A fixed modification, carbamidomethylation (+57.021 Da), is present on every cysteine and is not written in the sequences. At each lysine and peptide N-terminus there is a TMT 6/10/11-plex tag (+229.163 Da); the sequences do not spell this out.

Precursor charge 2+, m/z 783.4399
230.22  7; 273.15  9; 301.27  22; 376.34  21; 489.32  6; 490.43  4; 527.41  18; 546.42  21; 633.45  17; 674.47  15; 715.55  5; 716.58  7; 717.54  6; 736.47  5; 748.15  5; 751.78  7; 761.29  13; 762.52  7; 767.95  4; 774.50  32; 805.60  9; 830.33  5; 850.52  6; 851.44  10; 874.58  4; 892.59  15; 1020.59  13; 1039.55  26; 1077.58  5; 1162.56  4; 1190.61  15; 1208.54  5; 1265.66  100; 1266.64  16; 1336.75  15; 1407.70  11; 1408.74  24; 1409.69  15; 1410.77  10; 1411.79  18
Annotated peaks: 376.34 [y1] | 489.32 [y2] | 546.42 [y3] | 805.60 [y5] | 892.59 [y6] | 1039.55 [y7] | 1265.66 [y9] | 633.45 [y9++] | 301.27 [b1] | 527.41 [b3] | 1020.59 [b7] | 1077.58 [b8] | 1190.61 [b9] | 273.15 [a1] | 674.47 [b4 or y4] | 774.50 [prec-H2O++] | 1266.64 [y9 isotope]
Peptide candidates:
1) APEFSMQGLK: almost certain, 99%
Modified residues: only the fixed ones; Elemental formula: C65[13C]8H118N14[15N]2O19S; Theoretical neutral mass: 1564.8689 Da; Error: -2.3 ppm; Explained intensity: 65%; Cleavages seen: 7 of 9; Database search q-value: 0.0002; Protein match: Epithelial cell adhesion molecule (EPCAM, P16422); Protein positions: 256-265; Stretches of unproven order: P2-E3, M6-Q7

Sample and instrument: Origin (species): Homo sapiens. The sample was digested using trypsin. Measured on Orbitrap Fusion Lumos (CID). Fragment masses are of low resolution, good to about 0.5 m/z.